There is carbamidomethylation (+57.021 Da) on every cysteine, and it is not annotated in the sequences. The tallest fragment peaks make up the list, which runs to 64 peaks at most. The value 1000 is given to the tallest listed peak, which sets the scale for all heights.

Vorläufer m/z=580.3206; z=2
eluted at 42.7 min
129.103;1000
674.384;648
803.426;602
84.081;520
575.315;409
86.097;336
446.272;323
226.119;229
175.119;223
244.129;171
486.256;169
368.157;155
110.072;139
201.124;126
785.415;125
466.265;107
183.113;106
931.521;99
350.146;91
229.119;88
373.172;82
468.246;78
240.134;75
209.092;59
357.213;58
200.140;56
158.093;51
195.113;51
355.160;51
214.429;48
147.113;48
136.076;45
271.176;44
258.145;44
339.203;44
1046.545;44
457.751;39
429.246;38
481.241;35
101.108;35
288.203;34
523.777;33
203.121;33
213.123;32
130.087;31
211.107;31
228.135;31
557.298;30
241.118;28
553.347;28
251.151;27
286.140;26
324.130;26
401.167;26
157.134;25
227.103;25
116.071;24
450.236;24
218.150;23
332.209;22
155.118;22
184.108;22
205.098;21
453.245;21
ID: LDKEVEGTIR [99%]
Formula: C49H86N14O18 | Monoisotopic mass: 1158.6245 Da | Mass error: +1.9 ppm | Intensity explained: 65% | Precursor neutral mass: 1158.627 Da
Fragment assignments:
84.081 → immonium K-NH3
86.097 → immonium L/I
101.108 → immonium K
158.093 → y1-NH3
175.119 → y1
201.124 → a2
211.107 → b2-H2O
229.119 → b2
240.134 → internal KE-H2O
244.129 → internal DK
258.145 → internal KE
271.176 → y2-NH3
286.140 → internal VEG
288.203 → y2
339.203 → b3-H2O
355.160 → internal DKE-H2O
357.213 → b3
373.172 → internal DKE
429.246 → y4-NH3
446.272 → y4
457.751 → y8-NH3 2+
466.265 → y8 2+
468.246 → b4-H2O
486.256 → b4
523.777 → y9 2+
575.315 → y5
674.384 → y6
785.415 → y7-H2O
803.426 → y7
931.521 → y8
1046.545 → y9

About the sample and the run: The sample is from Staphylococcus aureus. The sample: strain: SA191REV (sequence type 239); material: cells; medium: LB. The peptides come from proteins digested with trypsin. Tandem mass spectra were obtained on Q Exactive HF.